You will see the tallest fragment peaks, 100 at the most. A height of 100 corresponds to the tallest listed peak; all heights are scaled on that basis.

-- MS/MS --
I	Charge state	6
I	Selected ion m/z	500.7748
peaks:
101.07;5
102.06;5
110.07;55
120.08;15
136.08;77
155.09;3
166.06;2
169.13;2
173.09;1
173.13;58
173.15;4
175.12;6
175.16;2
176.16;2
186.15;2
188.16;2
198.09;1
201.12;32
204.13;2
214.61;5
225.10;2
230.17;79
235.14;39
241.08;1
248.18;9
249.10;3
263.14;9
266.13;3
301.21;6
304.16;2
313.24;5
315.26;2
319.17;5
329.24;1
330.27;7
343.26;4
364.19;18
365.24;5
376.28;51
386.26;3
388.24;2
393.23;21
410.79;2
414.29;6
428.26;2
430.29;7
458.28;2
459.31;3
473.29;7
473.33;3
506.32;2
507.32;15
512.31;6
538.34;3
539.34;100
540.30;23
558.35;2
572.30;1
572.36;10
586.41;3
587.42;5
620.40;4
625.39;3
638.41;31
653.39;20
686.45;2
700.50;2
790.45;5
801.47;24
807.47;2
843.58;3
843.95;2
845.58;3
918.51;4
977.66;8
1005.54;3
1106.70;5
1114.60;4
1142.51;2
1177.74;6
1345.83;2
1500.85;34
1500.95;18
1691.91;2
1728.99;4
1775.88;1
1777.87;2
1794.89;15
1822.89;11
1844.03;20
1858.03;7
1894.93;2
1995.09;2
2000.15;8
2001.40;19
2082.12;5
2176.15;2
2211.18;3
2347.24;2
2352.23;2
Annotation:
101.07 → immonium Q
102.06 → immonium E
110.07 → immonium H
120.08 → immonium F
136.08 → immonium Y
230.17 → cleaved tag
365.24 → a1
376.28 → y1
393.23 → b1
507.32 → y2
512.31 → a2
540.30 → b2
558.35 → AEK[TMT6plex] internal
620.40 → y3
625.39 → a3
653.39 → b3
790.45 → b4
918.51 → b5
977.66 → y4
1005.54 → b6
1106.70 → y5
1177.74 → y6
1728.99 → y10
1794.89 → a12
1822.89 → b12
1858.03 → y11
1995.09 → y12
2082.12 → y13
2347.24 → y15
Suggested sequence: [TMT6plex]-YFLHQSHEEREHAEK[TMT6plex]LMK[TMT6plex] - 0.99
Modifications: a TMT 6/10/11-plex tag on the N-terminus, a TMT 6/10/11-plex tag on K15 and a TMT 6/10/11-plex tag on K18
Chemical formula: C126[13C]12H214N33[15N]3O36S
Theoretical neutral mass: 2998.6056 Da
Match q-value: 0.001
Source protein: Ferritin heavy chain (FTH1, P02794)
Residues: 55-72
Protein's organism: Homo sapiens
Observed mass: 2998.605 Da
Residues the ladder does not order: E9-H12

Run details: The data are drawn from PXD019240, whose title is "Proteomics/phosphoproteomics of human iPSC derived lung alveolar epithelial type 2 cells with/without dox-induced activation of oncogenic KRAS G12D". The sample comes from Homo sapiens. Sample conditions: strain: iPSC line with NKX2-1 GFP and SFTPC tdTomato reporters; material: iPSC-derived alveolar epithelial type 2 cells; genotype: doxycycline-inducible KRAS G12D in AAVS1; extract: whole proteome; tmt mix: doxycycline vs vehicle. Peptides were generated by digestion with trypsin. Instrument | Q Exactive HF-X. These are deconvoluted peaks, so an ion of higher charge, the precursor included, can appear at its 1+ m/z.